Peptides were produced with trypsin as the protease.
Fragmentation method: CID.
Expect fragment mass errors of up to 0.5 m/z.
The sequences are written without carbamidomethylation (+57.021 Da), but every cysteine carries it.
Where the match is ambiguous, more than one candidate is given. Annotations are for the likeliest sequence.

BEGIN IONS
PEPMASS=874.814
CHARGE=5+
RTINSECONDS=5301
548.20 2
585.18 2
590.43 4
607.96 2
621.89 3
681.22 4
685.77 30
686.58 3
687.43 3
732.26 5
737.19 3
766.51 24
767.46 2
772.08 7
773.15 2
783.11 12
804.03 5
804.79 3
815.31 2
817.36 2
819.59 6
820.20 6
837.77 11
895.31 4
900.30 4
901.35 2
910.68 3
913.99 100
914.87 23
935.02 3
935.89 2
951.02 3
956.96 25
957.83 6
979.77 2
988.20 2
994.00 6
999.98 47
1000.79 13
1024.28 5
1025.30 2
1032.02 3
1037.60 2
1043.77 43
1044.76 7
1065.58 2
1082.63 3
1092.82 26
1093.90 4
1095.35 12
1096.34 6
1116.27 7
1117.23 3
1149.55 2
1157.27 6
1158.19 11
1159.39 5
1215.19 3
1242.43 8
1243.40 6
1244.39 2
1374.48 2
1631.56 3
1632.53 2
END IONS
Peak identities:
913.99,y23(3+)
999.98,y25(3+)
1043.77,y26(3+)
1092.82,y27(3+)
956.96,y24(3+)
766.51,y19(3+)
1095.35,b9
837.77,y21(3+)
1158.19,y9
1242.43,b10
1243.40,b10+i
1096.34,b9+i
732.26,b6
1024.28,b8
895.31,b7
1631.56,b13
1632.53,b13+i
1025.30,b8+i
585.18,b5
ID: LNEIDFYEAFMEEPMTIPDKPNSEEEIVSFVEEHRR
ID confidence: high
PTMs: none | Elemental formula: C193H289N47O65S2 | Theoretical neutral mass: 4369.0195 Da | Order not fixed by the main ion series: L1-D5, P14-M15, T16-I17, P18-I27, V28-R36